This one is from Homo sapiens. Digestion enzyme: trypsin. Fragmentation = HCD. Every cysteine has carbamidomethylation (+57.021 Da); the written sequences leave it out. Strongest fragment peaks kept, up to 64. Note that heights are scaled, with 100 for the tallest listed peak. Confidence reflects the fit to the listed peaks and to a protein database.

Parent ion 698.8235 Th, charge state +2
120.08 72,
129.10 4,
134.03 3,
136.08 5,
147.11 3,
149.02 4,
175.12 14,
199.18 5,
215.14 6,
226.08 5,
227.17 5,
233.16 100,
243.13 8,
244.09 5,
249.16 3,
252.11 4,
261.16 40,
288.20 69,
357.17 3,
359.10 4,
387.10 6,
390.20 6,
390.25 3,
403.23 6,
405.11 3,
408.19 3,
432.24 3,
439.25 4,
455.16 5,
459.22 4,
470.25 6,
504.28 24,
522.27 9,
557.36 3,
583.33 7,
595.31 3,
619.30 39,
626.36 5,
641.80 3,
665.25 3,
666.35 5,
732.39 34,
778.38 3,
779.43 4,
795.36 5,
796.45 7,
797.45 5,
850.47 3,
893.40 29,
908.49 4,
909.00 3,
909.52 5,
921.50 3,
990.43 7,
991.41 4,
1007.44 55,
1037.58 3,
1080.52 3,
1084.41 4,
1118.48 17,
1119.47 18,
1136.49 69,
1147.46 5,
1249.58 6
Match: FLEN[+0.9840]CLDTDLR
Assignment confidence: very strong
Modifications: deamidation on N4
Calculated monoisotopic mass: 1395.6340 Da
Explained intensity: 74%
Bonds covered: 9 of 10
Order taken from the database: N4-C5
Fragment assignments: {"a2": 233.16, "immonium F": 120.08, "y9": 1136.49, "y2": 288.20, "y8": 1007.44, "b2": 261.16, "y5": 619.30, "y6": 732.39, "y4": 504.28, "y9-NH3": 1119.47, "y9-H2O": 1118.48, "y1": 175.12, "int. LE": 243.13, "y8-NH3": 990.43, "int. EN[+0.9840]C-H2O": 387.10, "y10": 1249.58, "y3": 403.23, "int. LE-CO": 215.14, "int. EN[+0.9840]C": 405.11, "b5": 665.25}